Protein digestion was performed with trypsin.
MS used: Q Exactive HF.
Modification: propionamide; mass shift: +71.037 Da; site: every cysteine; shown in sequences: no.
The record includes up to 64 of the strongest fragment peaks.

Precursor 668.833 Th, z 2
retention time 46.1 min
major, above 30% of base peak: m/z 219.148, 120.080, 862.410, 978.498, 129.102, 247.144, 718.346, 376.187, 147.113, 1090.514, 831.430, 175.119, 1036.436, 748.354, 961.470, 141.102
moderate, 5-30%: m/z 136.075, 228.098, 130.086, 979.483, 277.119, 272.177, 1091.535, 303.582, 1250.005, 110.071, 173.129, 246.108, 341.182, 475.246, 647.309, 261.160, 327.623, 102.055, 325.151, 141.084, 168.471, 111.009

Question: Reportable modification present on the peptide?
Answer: No.

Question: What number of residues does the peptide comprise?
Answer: Length: 11 residues.

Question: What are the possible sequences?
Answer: VFEVNACNLEK
Match confidence: 99%
Next best: none in contention

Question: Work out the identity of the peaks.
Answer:
ion	m/z
Imm-E	102.06
Imm-F	120.08
y1-H2O	129.10
y1-NH3	130.09
y1	147.11
a2	219.15
b2	247.14
int(FE)	277.12
b3	376.19
b4	475.25
y6	748.35
y7	862.41
y8	961.47
y9	1090.51
Likely interfering peptide: TGSIFLAQTQDR (2+), giving y1 175.12, b3 246.11, y5 647.31, y6 718.35, y7 831.43, y8 978.50